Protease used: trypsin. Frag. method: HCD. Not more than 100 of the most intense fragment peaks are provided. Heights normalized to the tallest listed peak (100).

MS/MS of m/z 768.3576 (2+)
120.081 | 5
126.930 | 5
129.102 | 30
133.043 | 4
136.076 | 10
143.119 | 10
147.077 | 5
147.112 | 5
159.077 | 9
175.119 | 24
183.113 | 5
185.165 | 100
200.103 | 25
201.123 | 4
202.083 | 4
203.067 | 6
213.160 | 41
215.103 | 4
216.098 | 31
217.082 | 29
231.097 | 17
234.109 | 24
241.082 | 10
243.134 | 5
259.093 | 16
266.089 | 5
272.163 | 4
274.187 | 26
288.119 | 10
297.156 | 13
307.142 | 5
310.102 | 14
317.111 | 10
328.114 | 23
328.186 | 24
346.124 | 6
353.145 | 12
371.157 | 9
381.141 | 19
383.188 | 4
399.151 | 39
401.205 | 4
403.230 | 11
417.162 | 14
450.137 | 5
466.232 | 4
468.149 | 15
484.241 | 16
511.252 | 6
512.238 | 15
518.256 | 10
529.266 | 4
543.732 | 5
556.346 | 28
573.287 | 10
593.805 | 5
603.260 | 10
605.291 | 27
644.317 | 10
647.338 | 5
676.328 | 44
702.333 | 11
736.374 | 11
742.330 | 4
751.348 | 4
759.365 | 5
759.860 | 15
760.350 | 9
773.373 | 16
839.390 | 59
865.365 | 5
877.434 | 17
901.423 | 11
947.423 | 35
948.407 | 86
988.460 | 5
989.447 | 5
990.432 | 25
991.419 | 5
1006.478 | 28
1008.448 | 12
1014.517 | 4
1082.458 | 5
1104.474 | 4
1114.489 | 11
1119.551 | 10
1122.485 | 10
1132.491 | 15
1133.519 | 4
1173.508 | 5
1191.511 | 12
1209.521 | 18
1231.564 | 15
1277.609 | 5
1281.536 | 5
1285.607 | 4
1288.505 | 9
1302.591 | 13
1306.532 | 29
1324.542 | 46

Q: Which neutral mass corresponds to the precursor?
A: Take the m/z, subtract 1.00728, multiply what remains by 2, and you get 1534.701 Da.

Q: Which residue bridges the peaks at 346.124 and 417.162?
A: The observed gap, 71.038, agrees with the residue mass of alanine (A), 71.037.

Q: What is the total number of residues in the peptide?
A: 14 residues in total.

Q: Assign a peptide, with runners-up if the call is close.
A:
1. EESAIETEKDVAQS: 99%

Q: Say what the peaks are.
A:
- b4-H2O, 399.15
- y2-H2O, 216.10
- y2-NH3, 217.08
- y9, 1006.48
- y2, 234.11
- b3-H2O, 328.11
- a2, 231.10
- y8, 877.43
- b2, 259.09
- b10, 1132.49
- b5-H2O, 512.24
- b11, 1231.56
- b4, 417.16
- b12, 1302.59
- b10-H2O, 1114.49
- y3-NH3, 288.12
- b2-H2O, 241.08
- y10, 1119.55
- b7, 760.35
- b3, 346.12
- y12, 1277.61
- y9-H2O, 988.46
- y9-NH3, 989.45
- y6, 647.34
- precursor-H2O++, 759.37
- b7-H2O, 742.33
- internal ESAI, 401.21
- internal SAI, 272.16